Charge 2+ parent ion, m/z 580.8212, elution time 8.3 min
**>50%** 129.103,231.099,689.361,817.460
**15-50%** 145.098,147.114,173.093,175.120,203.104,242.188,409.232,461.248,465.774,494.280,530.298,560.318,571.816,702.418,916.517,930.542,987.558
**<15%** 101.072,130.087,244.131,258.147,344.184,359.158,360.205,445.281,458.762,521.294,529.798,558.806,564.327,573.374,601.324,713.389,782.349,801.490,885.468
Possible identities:
#1 TELKEVTGQR [0.99]
Modified residues: none
Elemental formula: C48H85N15O18
Calculated mass: 1159.6197 Da
Mass error: +7.0 ppm
Share of listed intensity explained: 58%
Bonds covered: 8 of 9
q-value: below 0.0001
Species: Acididesulfobacillus acetoxydans
Neutral mass: 1159.628 Da
Order not fixed by the main ion series: G8-Q9
Annotated peaks: y1 at 175.120, y3 at 360.205, y4 at 461.248, y5 at 560.318, y6 at 689.361, y7 at 817.460, y7^2+ at 409.232, y8 at 930.542, y8^2+ at 465.774, y9^2+ at 530.298, b2 at 231.099, b3 at 344.184, b5 at 601.324, y9-18^2+ at 521.294, a2 at 203.104, precursor-18^2+ at 571.816, internal LK at 242.188, internal KE at 258.147, imm(Q) at 101.072
Further peaks fit a co-eluting peptide: TAADVEKAVQK/2 at m/z 580.32, with y1 at 147.114, b2 at 173.093, b3 at 244.131, b4 at 359.158, y4 at 445.281, y5 at 573.374, y6 at 702.418, y7 at 801.490, b9 at 885.468, y8 at 916.517, y9 at 987.558

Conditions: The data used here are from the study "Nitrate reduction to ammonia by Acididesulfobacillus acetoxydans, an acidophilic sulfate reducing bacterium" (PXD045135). The sample originates from Acididesulfobacillus acetoxydans. The sample: strain: DSM 29876; material: cells; medium: anoxic basal medium with glycerol and yeast extract; time: mid-exponential phase; treatment: nitrate as electron acceptor (20 mM nitrate). The protease used was trypsin. Instrument and fragmentation method: Orbitrap Exploris 480, HCD.